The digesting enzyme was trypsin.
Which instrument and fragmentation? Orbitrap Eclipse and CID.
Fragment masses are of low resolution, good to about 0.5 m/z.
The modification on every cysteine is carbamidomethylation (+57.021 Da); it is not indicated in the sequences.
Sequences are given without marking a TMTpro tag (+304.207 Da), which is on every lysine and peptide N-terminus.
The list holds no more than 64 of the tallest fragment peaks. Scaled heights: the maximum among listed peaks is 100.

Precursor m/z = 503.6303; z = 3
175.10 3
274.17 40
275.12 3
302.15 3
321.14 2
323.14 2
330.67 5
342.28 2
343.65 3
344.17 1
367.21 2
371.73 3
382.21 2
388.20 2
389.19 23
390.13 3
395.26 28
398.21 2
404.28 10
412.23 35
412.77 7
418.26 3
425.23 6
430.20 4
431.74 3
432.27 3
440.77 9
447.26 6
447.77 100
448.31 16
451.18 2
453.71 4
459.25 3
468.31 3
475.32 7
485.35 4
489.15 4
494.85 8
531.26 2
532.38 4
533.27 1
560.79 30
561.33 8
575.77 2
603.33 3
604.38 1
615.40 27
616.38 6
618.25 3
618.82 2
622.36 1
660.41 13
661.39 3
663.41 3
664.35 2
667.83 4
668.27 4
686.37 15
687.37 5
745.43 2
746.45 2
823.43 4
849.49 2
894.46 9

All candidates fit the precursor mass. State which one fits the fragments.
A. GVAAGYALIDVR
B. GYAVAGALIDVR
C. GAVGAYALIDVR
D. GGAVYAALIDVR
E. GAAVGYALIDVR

Option A. How many b and y ions does each candidate match? 15 for A, 9 for B, 13 for C, 8 for D and 13 for E.

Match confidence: almost certain
What each peak is: y1 = 175.10 | y2 = 274.17 | y6^2 = 343.65 | y3 = 389.19 | y3 13C = 390.13 | b6^2 = 412.23 | y7^2 = 425.23 | b7^2 = 447.77 | y8^2 = 453.71 | b3 = 532.38 | b3 13C = 533.27 | b9^2 = 560.79 | b4 = 603.33 | b4 13C = 604.38 | y5 = 615.40 | y5 13C = 616.38 | b5 = 660.41 | b5 13C = 661.39 | b11^2 = 667.83 | y6 = 686.37 | y6 13C = 687.37 | b6 = 823.43 | y7 = 849.49 | b7 = 894.46